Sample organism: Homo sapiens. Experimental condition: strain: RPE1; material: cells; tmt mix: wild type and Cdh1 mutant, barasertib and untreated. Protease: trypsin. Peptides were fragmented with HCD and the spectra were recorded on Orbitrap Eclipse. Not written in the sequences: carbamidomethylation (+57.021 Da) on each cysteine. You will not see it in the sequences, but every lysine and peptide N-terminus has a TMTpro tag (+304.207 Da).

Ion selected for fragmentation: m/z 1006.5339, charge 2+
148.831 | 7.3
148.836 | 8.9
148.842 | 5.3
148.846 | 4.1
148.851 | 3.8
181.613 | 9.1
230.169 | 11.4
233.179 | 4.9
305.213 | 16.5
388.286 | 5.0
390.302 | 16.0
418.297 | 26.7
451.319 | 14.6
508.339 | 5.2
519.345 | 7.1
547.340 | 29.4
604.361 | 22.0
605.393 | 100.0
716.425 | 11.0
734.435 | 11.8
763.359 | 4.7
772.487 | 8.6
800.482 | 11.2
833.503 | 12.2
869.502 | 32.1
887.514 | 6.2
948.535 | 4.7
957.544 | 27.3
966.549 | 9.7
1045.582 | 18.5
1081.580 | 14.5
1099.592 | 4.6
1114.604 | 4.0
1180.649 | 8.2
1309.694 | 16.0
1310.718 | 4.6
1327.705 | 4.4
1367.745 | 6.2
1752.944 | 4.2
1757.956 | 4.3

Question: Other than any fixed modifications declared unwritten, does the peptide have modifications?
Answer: Modified: yes (phosphorylation on S6).

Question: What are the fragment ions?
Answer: 451.319 [y1], 508.339 [y2], 605.393 [y3], 734.435 [y4], 833.503 [y5], 948.535 [y6], 1045.582 [y7], 418.297 [b1], 547.340 [b2], 604.361 [b3], 800.482 [b5], 716.425 [y4-H2O], 1114.604 [y8-H3PO4], 1310.718 [y10-H3PO4], 1367.745 [y11-H3PO4], 869.502 [b6-H3PO4], 966.549 [b7-H3PO4], 1081.580 [b8-H3PO4], 1180.649 [b9-H3PO4], 1309.694 [b10-H3PO4], 390.302 [a1], 519.345 [a2], 772.487 [a5], 957.544 [p-H3PO4 2+], 305.213 [whole tag]

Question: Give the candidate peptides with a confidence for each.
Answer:
#1 LEGPVS[Phospho]PDVEPGK (0.99)